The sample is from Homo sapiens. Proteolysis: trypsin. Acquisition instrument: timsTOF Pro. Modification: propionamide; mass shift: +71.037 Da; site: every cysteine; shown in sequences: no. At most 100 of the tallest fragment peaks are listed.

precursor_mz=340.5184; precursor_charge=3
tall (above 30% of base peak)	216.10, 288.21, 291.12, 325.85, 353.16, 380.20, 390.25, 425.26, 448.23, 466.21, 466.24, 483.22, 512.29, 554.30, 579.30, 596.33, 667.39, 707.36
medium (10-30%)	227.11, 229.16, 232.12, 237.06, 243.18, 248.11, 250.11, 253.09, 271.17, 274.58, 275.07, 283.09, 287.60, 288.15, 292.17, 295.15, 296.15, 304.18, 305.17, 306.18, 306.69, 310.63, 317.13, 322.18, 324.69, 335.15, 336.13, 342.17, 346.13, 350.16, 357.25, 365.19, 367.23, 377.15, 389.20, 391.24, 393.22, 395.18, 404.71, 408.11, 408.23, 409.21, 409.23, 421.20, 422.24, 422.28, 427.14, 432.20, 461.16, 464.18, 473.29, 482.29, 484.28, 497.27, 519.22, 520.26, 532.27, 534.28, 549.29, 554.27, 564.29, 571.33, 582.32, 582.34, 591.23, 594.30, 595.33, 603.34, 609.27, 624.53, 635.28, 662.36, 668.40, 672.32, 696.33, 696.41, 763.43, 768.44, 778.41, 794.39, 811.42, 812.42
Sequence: HNTLEHLR [0.98]
Intensity explained: 21%
Cleavages seen: 5 of 7
Source protein: Vacuolar protein sorting-associated protein 35 (VPS35, Q96QK1)
Measured neutral mass: 1018.533 Da
Labelled peaks:
y2-NH3	271.17
y2	288.21
b3-H2O	335.15
b3-NH3	336.13
b3	353.16
y3-NH3	408.23
y3	425.26
b4-H2O	448.23
b4	466.24
y4	554.30
y5	667.39
y6	768.44